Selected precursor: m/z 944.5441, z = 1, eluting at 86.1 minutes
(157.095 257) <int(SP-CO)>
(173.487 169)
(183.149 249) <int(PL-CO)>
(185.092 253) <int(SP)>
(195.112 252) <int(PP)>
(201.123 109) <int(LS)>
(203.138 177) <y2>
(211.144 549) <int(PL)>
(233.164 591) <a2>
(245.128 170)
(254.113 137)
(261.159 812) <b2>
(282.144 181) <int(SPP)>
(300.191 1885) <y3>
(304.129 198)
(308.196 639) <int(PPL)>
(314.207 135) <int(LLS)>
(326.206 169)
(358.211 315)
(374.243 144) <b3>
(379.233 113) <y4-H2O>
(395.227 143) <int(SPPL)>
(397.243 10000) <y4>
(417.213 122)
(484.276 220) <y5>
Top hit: FLLSSPPLA, 0.98
Modified residues: none; Theoretical neutral mass: 943.5379 Da; Precursor error: -1.1 ppm; Intensity explained: 93%; Protein match: Homeobox protein Nkx-6.1 (NKX6-1, P78426); Residues: 15-23; Order not shown by the fragments: F1-L2, L8-A9

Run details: Species of origin: Homo sapiens. HLA-I complexes from SK-N-MC/HLA-A*02:01 cells were immunoprecipitated (bb7.2 then w6/32) and acid-eluted. Peptides were fractionated on monolithic C18 RP-HPLC into pools, then analysed label-free on an Orbitrap Fusion. Experimental condition: run type: fraction series; strain: SK-N-MC expressing HLA-A*02:01; material: cells; health: Ewing sarcoma; treatment: untreated; extract: HLA class I peptides (bb7.2 immunoprecipitation); fraction: 6. Enzyme field: none; sample not digested. What were the spectra measured on? Orbitrap Fusion.